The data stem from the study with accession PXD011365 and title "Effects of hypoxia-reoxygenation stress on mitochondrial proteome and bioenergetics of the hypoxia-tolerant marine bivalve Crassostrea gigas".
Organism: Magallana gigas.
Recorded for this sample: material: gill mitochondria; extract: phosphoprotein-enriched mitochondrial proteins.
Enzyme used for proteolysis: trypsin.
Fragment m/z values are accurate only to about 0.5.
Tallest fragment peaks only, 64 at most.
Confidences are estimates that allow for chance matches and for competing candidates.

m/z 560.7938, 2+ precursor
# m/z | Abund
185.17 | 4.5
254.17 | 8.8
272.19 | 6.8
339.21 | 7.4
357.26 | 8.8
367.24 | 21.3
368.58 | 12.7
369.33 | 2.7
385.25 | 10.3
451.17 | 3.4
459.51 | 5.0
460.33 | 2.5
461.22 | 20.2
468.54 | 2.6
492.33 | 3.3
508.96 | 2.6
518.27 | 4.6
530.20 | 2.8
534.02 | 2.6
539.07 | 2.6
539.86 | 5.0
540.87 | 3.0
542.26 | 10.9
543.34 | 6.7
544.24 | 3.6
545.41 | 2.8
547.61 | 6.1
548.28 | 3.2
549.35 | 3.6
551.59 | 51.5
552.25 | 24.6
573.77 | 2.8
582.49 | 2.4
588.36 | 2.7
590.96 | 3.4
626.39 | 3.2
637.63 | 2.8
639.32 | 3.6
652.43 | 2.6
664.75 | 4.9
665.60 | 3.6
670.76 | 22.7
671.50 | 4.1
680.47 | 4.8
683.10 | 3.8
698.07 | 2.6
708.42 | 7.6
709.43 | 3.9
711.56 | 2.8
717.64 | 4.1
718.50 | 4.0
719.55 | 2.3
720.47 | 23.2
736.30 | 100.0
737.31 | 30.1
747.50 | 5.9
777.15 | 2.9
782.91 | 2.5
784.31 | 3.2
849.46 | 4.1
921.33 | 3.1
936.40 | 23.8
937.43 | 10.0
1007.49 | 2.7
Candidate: IASLPGMFER
Confidence: firm
Runners-up: nothing close
Modified residues: none
Bond coverage: 6 of 9
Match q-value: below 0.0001
Stretches of unproven order: G6-M7, F8-R10
Peaks accounted for:
ion	m/z
y6	736.30
p-H2O(2+)	551.59
y6 iso1	737.31
y8	936.40
b4-H2O	367.24
y6(2+)	368.58
b4	385.25
y8 iso1	937.43
a4	357.26
b3-H2O	254.17
b3	272.19
b2	185.17
y7	849.46
y5	639.32
y3	451.17
y9	1007.49
b7-H2O	652.43